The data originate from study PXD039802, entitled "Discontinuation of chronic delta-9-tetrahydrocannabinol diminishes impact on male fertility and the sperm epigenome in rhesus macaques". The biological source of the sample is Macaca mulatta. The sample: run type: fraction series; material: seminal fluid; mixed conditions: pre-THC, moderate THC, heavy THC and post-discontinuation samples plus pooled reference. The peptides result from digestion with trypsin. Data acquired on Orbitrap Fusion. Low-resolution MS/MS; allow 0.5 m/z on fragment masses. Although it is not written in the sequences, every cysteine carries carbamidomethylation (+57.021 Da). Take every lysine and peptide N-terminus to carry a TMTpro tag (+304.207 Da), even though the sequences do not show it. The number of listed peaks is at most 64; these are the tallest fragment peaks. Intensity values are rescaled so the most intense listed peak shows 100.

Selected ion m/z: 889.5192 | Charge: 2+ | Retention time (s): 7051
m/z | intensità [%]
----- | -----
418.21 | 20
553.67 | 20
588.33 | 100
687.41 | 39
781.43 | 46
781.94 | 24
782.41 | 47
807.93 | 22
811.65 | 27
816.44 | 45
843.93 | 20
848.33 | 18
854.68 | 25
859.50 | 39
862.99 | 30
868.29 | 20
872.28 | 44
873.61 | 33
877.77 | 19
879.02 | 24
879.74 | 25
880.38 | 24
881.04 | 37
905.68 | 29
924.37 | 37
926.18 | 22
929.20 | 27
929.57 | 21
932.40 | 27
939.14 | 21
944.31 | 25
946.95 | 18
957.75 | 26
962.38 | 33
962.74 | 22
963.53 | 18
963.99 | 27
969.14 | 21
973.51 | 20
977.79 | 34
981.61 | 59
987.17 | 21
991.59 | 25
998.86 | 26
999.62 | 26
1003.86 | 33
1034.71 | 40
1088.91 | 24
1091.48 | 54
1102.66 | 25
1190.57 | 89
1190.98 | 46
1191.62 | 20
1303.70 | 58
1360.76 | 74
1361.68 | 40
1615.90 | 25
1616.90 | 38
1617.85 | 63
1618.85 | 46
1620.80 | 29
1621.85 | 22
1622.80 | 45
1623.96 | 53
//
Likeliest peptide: LGLVEFNILWNR (prob. 0.99)
Chemical formula: C78[13C]7H133N19[15N]2O20; Precursor mass error: +1.5 ppm
Marked peaks:
* 962.38 = y7
* 1091.48 = y8
* 1190.57 = y9
* 1303.70 = y10
* 1360.76 = y11
* 418.21 = b1
* 687.41 = b4
* 816.44 = b5
* 963.53 = b6
* 588.33 = b3 or y4
* 880.38 = precursor-H2O^2+
* 1361.68 = y11 13C